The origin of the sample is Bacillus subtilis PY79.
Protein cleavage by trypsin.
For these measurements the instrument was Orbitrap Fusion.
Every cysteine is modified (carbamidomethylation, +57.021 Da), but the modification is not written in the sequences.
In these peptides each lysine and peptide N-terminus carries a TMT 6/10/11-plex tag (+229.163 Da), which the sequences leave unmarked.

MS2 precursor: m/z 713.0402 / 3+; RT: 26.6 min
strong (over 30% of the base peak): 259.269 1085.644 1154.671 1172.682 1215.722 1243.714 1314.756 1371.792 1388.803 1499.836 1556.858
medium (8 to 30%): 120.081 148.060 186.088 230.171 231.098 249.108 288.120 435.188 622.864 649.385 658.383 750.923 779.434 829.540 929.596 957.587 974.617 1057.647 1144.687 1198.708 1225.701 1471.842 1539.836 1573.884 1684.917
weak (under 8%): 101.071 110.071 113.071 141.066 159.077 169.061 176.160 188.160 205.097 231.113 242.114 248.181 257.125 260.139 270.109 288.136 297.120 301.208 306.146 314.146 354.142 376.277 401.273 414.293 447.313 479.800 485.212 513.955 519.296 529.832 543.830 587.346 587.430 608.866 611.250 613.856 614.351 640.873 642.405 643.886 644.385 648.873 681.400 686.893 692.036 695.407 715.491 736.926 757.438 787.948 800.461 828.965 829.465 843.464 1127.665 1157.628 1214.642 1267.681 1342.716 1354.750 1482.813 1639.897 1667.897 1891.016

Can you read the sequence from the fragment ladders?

The precursor appears at m/z 713.0402 with charge 3+; its neutral mass is 2136.099 Da.

b series read N-terminus first; origin at a proton (1.007):
b1 587.430: +586.423 = K(+229.16) with the terminal +229.16
b2 715.491: +128.061 = Q
b3 829.540: +114.049 = N
b4 957.587: +128.047 = Q
b5 1085.644: +128.057 = Q
b6 1172.682: +87.038 = S
b7 1243.714: +71.032 = A
b8 1314.756: +71.042 = A
b9 1371.792: +57.036 = G
b10 1499.836: +128.044 = Q
b11 1556.858: +57.022 = G
b12 1684.917: +128.059 = Q
Remaining mass between the last b ion and MH+ - H2O: 434.18 = an open gap

So far the sequence reads KQNQQSAAGQGQ{434.18}, with masses in place of the unread parts.

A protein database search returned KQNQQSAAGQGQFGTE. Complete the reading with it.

FGTE accounts for the 434.18 gap (calc. 434.180).
Whole peptide: calculated 2136.097 Da, measured 2136.099.

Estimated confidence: 99%
Matched peaks:
- 101.071: Imm-Q
- 120.081: Imm-F
- 141.066: SA-H2O internal
- 148.060: y1
- 159.077: SA internal
- 186.088: GQ internal
- 205.097: FG internal
- 230.171: intact tag
- 231.098: y2-H2O
- 249.108: y2
- 257.125: QQ internal
- 288.120: y3-H2O
- 288.136: FGT-H2O internal
- 306.146: FGT internal
- 314.146: QGQ internal
- 435.188: y4-H2O
- 587.430: b1
- 613.856: b7-NH3++
- 648.873: b8-H2O++
- 715.491: b2
- 829.540: b3
- 929.596: a4
- 957.587: b4
- 1057.647: a5
- 1085.644: b5
- 1144.687: a6
- 1154.671: b6-H2O
- 1172.682: b6
- 1215.722: a7
- 1225.701: b7-H2O
- 1243.714: b7
- 1314.756: b8
- 1354.750: b9-NH3
- 1371.792: b9
- 1471.842: a10
- 1482.813: b10-NH3
- 1499.836: b10
- 1539.836: b11-NH3
- 1556.858: b11
- 1667.897: b12-NH3
- 1684.917: b12